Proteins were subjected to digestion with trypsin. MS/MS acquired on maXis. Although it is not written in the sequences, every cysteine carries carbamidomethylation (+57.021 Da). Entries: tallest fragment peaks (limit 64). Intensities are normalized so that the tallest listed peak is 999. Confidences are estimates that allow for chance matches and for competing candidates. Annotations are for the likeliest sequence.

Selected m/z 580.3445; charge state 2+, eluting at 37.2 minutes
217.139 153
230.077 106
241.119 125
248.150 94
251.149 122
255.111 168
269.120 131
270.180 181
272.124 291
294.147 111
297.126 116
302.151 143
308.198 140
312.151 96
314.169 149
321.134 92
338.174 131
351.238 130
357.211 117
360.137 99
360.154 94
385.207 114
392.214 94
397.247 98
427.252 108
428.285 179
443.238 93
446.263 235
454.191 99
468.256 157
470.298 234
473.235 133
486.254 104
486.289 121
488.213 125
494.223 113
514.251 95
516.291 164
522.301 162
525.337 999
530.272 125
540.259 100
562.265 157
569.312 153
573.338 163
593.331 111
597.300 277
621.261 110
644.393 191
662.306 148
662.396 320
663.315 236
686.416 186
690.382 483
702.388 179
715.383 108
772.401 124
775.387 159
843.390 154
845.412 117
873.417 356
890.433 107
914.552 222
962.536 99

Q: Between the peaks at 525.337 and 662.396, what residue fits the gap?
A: The residue matching the gap of 137.059 is histidine (H), residue mass 137.059.

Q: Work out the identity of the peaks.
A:
ion	m/z
b3	272.124
a4	357.211
b4	385.207
y4	428.285
y5	525.337
y6	662.396

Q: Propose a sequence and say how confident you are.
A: GDVILHPPLAK
Reliability: near certain, 99%

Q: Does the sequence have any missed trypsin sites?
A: No, none.

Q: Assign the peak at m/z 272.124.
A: m/z 272.124 = b3; the first 3 residues (GDV), charge 1+.